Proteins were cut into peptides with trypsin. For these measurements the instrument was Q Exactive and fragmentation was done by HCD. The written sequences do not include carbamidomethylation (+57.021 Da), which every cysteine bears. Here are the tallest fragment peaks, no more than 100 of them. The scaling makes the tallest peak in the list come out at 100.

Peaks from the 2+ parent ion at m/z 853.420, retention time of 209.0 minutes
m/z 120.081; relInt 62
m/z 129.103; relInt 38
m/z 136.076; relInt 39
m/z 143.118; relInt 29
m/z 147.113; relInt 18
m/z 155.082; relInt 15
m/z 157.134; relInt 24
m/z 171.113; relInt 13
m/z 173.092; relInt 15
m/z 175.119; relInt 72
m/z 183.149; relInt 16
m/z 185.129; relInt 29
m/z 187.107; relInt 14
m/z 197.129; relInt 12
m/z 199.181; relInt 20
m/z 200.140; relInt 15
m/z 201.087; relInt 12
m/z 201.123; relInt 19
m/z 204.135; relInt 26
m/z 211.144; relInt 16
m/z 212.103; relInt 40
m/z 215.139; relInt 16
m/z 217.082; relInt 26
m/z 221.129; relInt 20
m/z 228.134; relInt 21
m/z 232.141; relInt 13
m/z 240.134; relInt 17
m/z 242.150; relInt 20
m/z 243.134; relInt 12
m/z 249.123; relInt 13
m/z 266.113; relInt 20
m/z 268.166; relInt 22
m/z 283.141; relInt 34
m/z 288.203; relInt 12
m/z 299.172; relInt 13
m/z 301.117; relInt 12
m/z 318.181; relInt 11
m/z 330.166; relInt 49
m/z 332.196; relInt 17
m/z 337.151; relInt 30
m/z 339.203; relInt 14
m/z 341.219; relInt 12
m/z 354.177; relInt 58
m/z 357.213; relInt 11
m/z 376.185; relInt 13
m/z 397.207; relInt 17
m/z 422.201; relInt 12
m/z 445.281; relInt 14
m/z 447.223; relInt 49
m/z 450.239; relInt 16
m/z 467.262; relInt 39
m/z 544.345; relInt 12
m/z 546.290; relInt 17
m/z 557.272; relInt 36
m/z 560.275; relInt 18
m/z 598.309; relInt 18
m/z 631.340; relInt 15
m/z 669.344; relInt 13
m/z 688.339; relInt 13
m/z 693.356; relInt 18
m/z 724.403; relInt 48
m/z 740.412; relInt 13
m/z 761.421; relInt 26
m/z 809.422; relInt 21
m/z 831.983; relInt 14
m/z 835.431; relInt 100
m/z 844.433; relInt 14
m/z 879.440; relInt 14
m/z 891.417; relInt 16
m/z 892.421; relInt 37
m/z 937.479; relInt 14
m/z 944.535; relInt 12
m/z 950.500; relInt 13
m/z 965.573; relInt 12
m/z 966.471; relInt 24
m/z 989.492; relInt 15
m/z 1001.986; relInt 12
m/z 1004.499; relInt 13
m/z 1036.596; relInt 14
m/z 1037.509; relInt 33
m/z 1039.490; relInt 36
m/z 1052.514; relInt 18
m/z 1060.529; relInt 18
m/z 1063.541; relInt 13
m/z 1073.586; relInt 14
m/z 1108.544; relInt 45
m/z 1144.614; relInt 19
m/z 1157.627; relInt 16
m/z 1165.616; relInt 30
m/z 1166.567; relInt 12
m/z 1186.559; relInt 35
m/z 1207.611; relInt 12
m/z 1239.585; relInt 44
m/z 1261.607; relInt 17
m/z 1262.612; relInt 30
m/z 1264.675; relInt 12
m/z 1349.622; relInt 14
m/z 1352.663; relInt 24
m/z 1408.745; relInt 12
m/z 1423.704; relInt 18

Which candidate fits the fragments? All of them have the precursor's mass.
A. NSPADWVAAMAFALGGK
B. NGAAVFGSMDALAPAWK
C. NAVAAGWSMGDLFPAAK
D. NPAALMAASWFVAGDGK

NPAALMAASWFVAGDGK, option D. Matches among the b and y ions: 3 for A, 2 for B, 2 for C and 19 for D.

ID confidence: 99%
Explained peaks: y1+ at 147.11 | y2+ at 204.14 | y4+ at 376.19 | y5+ at 447.22 | y6+ at 546.29 | y7+ at 693.36 | y8+ at 879.44 | y9+ at 966.47 | y10+ at 1037.51 | y11+ at 1108.54 | y12+ at 1239.59 | y13+ at 1352.66 | y14+ at 1423.70 | b2+ at 212.10 | b3+ at 283.14 | b4+ at 354.18 | b5+ at 467.26 | b6+ at 598.31 | b7+ at 669.34 | y1-H2O+ at 129.10 | y2-NH3+ at 187.11 | b3-NH3+ at 266.11 | b4-NH3+ at 337.15 | b5-NH3+ at 450.24 | p-H2O++ at 844.43 | internal-VAG at 228.13 | internal-PAA at 240.13 | internal-AGDG at 301.12 | internal-FVA at 318.18 | imm. F at 120.08